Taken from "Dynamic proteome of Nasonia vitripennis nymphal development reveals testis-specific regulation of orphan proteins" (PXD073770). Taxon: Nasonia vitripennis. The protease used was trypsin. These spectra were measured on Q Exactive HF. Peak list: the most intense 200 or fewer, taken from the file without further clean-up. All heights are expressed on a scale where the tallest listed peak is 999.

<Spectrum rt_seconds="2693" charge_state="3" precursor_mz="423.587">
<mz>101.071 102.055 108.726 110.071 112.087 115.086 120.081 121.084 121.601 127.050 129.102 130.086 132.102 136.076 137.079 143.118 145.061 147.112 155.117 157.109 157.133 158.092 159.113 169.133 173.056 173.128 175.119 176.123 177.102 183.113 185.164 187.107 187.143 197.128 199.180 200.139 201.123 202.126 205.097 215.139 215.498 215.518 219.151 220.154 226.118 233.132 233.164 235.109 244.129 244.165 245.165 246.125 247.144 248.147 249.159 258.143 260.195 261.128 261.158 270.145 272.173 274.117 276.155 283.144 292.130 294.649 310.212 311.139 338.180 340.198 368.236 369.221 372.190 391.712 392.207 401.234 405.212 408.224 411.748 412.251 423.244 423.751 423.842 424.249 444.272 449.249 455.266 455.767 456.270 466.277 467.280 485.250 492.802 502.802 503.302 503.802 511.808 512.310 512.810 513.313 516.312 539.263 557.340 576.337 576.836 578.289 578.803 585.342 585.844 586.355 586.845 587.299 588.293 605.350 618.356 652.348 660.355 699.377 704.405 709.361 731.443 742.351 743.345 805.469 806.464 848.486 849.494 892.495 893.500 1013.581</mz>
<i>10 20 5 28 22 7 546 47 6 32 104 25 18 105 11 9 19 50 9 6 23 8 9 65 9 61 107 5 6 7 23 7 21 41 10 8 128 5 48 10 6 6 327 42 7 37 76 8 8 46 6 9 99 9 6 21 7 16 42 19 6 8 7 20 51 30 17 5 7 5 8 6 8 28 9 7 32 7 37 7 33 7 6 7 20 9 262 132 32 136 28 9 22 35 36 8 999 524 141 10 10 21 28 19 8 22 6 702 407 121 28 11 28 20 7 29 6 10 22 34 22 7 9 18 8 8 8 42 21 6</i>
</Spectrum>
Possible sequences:
1. VFLSSIRPPPR [99%]
Mods: none
Chemical formula: C59H97N17O14
Share of listed intensity explained: 75%
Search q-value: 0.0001
Ions assigned: 112.087 -> immonium R-NH3, 120.081 -> immonium F, 121.084 -> immonium F M+1, 157.109 -> y1-H2O, 158.092 -> y1-NH3, 173.128 -> internal-LS-CO, 175.119 -> y1, 176.123 -> y1 M+1, 183.113 -> internal-LS-H2O, 201.123 -> internal-LS, 202.126 -> internal-LS M+1, 219.151 -> a2, 220.154 -> a2 M+1, 233.164 -> internal-FL-CO, 247.144 -> b2, 248.147 -> b2 M+1, 261.158 -> internal-FL, 272.173 -> y2, 368.236 -> y6²⁺, 369.221 -> y3, 411.748 -> y7²⁺, 412.251 -> y7²⁺ M+1, 449.249 -> y4-NH3, 455.266 -> y8²⁺, 455.767 -> y8²⁺ M+1, 456.270 -> y8²⁺ M+2, 466.277 -> y4, 467.280 -> y4 M+1, 502.802 -> y9-H2O²⁺, 503.302 -> y9-H2O²⁺ M+1, 503.802 -> y9-H2O²⁺ M+2, 511.808 -> y9²⁺, 512.310 -> y9²⁺ M+1, 512.810 -> y9²⁺ M+2, 513.313 -> y9²⁺ M+3, 576.337 -> y10-H2O²⁺, 576.836 -> y10-H2O²⁺ M+1, 585.342 -> y10²⁺, 585.844 -> y10²⁺ M+1, 605.350 -> y5-NH3, 805.469 -> y7-NH3, 892.495 -> y8-NH3, 893.500 -> y8-NH3 M+1